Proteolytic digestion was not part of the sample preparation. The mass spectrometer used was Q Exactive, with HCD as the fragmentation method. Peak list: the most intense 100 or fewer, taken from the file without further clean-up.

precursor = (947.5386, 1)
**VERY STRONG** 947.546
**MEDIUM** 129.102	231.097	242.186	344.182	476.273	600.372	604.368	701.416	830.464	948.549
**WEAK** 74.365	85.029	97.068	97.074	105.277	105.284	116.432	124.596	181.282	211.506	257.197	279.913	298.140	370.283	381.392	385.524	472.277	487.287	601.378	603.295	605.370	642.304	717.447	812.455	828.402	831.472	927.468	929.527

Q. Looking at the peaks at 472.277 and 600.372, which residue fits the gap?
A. The match is lysine (K): gap 128.095, residue mass 128.095.

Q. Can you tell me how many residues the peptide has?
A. Number of residues: 8.

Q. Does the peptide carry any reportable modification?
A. The answer is no.

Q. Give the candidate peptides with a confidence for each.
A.
1) TEIKKTEV | 99%

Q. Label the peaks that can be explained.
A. {"476.273": "y4", "604.368": "y5", "717.447": "y6", "231.097": "b2", "344.182": "b3", "472.277": "b4", "600.372": "b5", "701.416": "b6", "830.464": "b7", "812.455": "b7-H2O", "929.527": "precursor-H2O", "947.546": "precursor", "242.186": "int(IK)", "257.197": "int(KK)", "370.283": "int(IKK)", "487.287": "int(KKTE)", "601.378": "b5 iso1", "605.370": "y5 iso1", "831.472": "b7 iso1", "948.549": "precursor iso1"}